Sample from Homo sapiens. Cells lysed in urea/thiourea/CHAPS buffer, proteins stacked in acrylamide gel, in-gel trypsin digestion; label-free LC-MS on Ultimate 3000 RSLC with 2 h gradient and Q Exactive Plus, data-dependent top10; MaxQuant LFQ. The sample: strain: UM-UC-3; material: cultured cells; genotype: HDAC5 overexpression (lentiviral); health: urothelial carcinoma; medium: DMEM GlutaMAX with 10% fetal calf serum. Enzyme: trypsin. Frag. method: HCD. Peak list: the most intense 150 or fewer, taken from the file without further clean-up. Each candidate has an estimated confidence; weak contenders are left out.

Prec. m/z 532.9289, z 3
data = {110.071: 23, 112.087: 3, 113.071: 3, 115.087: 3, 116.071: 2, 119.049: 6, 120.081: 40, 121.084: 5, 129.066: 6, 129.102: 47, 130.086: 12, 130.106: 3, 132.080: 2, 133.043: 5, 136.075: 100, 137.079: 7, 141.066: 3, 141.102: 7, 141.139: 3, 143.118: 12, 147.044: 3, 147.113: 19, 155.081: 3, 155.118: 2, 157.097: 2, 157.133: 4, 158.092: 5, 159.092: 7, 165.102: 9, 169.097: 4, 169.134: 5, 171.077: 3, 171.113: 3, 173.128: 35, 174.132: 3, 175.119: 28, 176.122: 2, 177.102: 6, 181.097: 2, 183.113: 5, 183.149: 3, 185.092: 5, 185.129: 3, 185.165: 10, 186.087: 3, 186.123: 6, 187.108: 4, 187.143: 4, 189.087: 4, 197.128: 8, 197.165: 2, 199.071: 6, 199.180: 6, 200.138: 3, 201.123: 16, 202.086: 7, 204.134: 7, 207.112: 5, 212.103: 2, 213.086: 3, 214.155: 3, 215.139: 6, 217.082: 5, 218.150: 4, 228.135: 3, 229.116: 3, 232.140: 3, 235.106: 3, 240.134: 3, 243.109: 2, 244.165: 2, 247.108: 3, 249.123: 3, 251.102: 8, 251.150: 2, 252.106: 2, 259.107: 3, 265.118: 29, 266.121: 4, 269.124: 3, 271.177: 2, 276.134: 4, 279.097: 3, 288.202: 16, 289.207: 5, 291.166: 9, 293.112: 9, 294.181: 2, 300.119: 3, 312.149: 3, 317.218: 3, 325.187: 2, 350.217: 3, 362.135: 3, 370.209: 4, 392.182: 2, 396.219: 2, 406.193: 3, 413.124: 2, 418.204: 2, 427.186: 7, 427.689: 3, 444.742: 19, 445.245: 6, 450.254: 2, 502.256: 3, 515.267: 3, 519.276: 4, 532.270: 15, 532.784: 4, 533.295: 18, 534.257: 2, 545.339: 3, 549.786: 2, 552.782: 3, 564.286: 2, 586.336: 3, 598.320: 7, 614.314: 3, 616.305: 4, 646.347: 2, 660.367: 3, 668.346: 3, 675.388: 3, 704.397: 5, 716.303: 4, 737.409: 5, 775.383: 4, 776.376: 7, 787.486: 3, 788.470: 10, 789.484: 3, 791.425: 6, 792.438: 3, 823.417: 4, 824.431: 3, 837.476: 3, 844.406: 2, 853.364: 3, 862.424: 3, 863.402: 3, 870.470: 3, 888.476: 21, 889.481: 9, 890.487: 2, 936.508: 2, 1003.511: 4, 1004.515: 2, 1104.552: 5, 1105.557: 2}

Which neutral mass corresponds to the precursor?
It comes to 1595.765 Da, via (m/z − 1.00728) × 3.

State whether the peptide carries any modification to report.
Yes. To be listed: carbamidomethylation on K9.

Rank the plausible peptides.
YESLTDPSK[Carbamidomethyl]LDSGK (prob. 90%)

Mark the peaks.
y_1-H2O 129.102
y_1-NH3 130.086
y_1-H2O iso1 130.106
immonium Y 136.075
immonium Y iso1 137.079
y_1 147.113
y_2-H2O 186.123
y_2-NH3 187.108
y_2 204.134
a_2 265.118
a_2 iso1 266.121
y_3 291.166
b_2 293.112
int. DPS 300.119
b_3-H2O 362.135
int. PSK[Carbamidomethyl] 370.209
y_7++ 396.219
y_4 406.193
y_8++ 444.742
y_8++ iso1 445.245
y_9++ 502.256
y_5 519.276
y_10++ 552.782
int. PSK[Carbamidomethyl]LD 598.320
y_6 704.397
y_7 791.425
y_8-H2O 870.470
y_8 888.476
y_8 iso1 889.481
y_8 iso2 890.487
y_9 1003.511
y_9 iso1 1004.515
y_10 1104.552
y_10 iso1 1105.557